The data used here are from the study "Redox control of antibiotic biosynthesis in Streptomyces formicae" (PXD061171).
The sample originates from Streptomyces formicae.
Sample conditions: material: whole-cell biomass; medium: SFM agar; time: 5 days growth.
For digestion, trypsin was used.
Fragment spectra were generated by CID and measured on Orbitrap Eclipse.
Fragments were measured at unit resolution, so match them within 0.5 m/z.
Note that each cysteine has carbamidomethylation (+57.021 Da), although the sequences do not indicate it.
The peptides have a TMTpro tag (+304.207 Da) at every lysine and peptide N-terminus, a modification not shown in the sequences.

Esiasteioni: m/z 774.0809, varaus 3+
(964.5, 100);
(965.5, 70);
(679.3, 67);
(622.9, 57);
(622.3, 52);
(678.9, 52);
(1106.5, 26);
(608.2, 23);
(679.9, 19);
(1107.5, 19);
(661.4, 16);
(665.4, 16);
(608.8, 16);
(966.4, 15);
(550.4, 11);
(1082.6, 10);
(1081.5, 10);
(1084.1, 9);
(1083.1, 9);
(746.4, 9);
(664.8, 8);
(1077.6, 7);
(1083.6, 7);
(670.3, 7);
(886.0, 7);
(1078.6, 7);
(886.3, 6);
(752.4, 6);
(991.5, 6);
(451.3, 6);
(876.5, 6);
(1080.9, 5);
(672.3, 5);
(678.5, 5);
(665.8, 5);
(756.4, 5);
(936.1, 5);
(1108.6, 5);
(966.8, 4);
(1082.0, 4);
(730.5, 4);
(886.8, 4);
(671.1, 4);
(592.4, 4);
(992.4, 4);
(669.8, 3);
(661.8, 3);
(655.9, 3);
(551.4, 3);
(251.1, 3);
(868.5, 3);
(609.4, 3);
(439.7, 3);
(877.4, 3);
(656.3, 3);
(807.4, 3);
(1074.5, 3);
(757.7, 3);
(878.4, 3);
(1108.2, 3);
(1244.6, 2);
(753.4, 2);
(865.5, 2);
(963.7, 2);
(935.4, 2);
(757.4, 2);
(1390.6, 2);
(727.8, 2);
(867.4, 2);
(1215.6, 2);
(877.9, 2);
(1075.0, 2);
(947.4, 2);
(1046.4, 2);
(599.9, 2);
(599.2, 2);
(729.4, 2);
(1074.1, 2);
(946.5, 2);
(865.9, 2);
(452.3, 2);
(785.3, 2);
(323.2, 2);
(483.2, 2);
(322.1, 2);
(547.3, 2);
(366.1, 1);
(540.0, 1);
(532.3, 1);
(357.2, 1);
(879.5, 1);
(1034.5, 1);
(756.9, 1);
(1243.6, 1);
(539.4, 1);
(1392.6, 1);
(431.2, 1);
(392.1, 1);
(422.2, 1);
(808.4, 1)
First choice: SAESQALDHLPDSDVK (0.99)
Modified residues: only the fixed ones
Calculated mass: 2319.2203 Da
Precursor mass error: +0.2 ppm
Matched intensity: 59%
Bond coverage: 12 of 15
Peak identities:
mz,ion
451.3,y1
550.4,y2
665.4,y3
752.4,y4
867.4,y5
964.5,y6
1077.6,y7
608.2,y8^2+
592.4,b3
679.3,b4
807.4,b5
991.5,b7
1106.5,b8
1243.6,b9
622.3,b9^2+
678.9,b10^2+
886.0,b14^2+
935.4,b15^2+
661.4,b4-18
452.3,y1 M+1
551.4,y2 M+1
753.4,y4 M+1
808.4,b5 M+1
965.5,y6 M+1
992.4,b7 M+1
1107.5,b8 M+1